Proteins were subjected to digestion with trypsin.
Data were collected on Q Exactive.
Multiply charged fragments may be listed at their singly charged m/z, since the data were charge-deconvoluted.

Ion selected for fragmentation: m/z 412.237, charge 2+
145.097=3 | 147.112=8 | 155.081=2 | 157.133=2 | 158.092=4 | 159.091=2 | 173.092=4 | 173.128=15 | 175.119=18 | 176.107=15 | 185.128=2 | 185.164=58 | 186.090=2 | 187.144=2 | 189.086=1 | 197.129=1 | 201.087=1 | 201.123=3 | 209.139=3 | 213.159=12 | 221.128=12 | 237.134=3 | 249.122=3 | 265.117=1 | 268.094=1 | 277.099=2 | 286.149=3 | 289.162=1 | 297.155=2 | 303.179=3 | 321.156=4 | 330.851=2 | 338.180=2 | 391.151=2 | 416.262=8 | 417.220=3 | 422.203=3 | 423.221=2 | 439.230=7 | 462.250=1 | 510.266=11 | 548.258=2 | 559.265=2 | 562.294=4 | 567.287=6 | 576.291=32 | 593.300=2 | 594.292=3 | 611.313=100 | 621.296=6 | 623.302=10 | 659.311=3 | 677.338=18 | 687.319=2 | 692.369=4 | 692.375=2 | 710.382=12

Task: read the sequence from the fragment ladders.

Precursor m/z = 412.237, charge = 2+, neutral mass = 822.459 Da.

From a start of water plus a proton (19.018), the y ions read from the C-terminal end:
y1 175.119: +156.101 = R
y2 338.180: +163.061 = Y
y3 439.230: +101.050 = T
y4 510.266: +71.036 = A
y5 611.313: +101.047 = T
y6 710.382: +99.069 = V
Last y ion to whole peptide (MH+): 113.08 = L/I

matched_peptide = LVTATYR; calculated_mass = 822.460 Da. The ladders do not distinguish L from I.

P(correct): 0.99
Peak identities: 611.313 = y5, 185.164 = a2, 175.119 = y1, 173.128 = VT-CO internal, 213.159 = b2, 710.382 = y6, 510.266 = y4, 439.230 = y3, 321.156 = y2-NH3, 158.092 = y1-NH3, 173.092 = TA internal, 594.292 = y5-NH3, 201.123 = VT internal, 145.097 = TA-CO internal, 422.203 = y3-NH3, 338.180 = y2, 593.300 = y5-H2O, 155.081 = TA-H2O internal, 297.155 = y5-H2O^2, 692.375 = y6-H2O, 265.117 = TY internal